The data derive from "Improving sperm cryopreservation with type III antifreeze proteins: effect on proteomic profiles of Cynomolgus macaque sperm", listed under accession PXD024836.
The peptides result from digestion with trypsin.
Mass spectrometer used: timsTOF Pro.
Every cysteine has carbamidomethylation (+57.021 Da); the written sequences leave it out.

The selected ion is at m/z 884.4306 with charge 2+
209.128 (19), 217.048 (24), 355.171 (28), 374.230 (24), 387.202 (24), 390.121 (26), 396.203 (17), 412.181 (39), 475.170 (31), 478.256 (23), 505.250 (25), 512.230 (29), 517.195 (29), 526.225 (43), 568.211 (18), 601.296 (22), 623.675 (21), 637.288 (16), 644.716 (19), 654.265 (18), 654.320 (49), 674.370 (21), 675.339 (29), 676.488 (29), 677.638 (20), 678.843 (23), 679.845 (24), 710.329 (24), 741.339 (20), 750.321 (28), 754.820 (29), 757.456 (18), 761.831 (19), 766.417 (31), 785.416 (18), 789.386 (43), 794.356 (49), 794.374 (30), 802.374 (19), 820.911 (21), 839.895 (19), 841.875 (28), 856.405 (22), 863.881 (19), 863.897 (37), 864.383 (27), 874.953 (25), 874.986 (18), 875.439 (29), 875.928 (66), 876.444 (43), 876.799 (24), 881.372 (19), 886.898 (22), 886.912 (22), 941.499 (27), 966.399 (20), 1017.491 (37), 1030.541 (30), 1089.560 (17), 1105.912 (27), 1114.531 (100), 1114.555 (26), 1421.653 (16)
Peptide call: TYFNKPDIDAWELR
Certainty: speculative
Observed mass: 1766.847 Da
Peak identities: y5 at 674.370, y6 at 789.386, y8 at 1017.491, y9 at 1114.555, y11++ at 678.843, b3 at 412.181, b4 at 526.225, b5 at 654.320, b5-NH3 at 637.288, p-H2O++ at 875.439, p-NH3++ at 875.928, int PDIDA at 512.230